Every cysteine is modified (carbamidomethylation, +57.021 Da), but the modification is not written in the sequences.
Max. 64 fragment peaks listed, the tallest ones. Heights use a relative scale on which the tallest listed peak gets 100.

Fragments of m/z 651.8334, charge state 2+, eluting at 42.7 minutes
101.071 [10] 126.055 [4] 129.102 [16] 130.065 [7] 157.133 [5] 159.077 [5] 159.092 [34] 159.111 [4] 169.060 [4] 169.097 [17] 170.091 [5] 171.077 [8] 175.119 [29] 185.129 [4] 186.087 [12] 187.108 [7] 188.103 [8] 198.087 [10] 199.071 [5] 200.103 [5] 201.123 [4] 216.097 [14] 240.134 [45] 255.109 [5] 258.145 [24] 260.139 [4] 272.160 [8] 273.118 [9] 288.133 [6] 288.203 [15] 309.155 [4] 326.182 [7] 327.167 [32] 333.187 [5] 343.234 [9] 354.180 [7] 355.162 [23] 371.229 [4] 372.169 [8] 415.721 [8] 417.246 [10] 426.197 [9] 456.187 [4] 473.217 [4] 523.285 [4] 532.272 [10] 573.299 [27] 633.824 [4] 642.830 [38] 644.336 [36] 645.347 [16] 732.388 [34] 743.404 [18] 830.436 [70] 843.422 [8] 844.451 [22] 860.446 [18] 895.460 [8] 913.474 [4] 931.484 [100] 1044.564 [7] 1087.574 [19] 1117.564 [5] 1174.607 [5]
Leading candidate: QSGVAQSIDELR
How sure: good
Also possible: none in contention
Formula: C53H91N17O21
Calculated monoisotopic mass: 1301.6575 Da
Precursor error: -4.1 ppm
Share of listed intensity explained: 43%
Backbone bonds with an ion: 10 of 11
Source protein: Trigger factor (tig, Q1DAT1)
Residues: 257-268
Protein's organism: Myxococcus xanthus
Neutral mass: 1301.652 Da
Residues whose order the peaks leave open: S7-I8
Ion assignments: 931.484 = y8; 642.830 = precursor-H2O 2+; 732.388 = y6; 175.119 = y1; 355.162 = b4-NH3; 1087.574 = y10; 860.446 = y7; 288.203 = y2; 216.097 = b2; 532.272 = y4; 101.071 = a1; 198.087 = b2-H2O; 417.246 = y3; 273.118 = b3; 426.197 = b5-NH3; 188.103 = a2; 843.422 = y7-NH3; 354.180 = b4-H2O; 255.109 = b3-H2O; 199.071 = b2-NH3; 1174.607 = y11; 200.103 = internal-AQ; 201.123 = internal-SI; 913.474 = y8-H2O

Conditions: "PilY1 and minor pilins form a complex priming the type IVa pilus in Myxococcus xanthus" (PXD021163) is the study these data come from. The sample was taken from Myxococcus xanthus DK 1622. Sample conditions: strain: DK1622 derivative. Proteins were cut into peptides with trypsin. The mass spectrometer used for acquisition was Q Exactive.